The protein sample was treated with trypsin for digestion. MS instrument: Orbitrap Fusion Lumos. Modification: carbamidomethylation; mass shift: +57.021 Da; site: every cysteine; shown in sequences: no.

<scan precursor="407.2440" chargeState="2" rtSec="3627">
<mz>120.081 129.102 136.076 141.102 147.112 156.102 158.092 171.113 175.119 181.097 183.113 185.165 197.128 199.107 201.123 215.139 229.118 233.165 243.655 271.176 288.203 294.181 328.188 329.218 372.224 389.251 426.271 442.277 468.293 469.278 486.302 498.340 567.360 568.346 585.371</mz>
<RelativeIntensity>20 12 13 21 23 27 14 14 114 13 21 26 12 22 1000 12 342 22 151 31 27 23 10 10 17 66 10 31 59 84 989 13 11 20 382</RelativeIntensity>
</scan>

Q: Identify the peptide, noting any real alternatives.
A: {"DIVPTLR": 0.99}

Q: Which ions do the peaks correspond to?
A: 158.092: y1-NH3, 171.113: int(PT-CO), 175.119: y1, 181.097: int(PT-H2O), 197.128: int(VP), 199.107: int(PT), 201.123: a2, 215.139: int(TL), 229.118: b2, 243.655: y4++, 271.176: y2-NH3, 288.203: y2, 328.188: b3, 372.224: y3-NH3, 389.251: y3, 468.293: y4-H2O, 469.278: y4-NH3, 486.302: y4, 567.360: y5-H2O, 568.346: y5-NH3, 585.371: y5

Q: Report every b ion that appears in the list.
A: b2 and b3.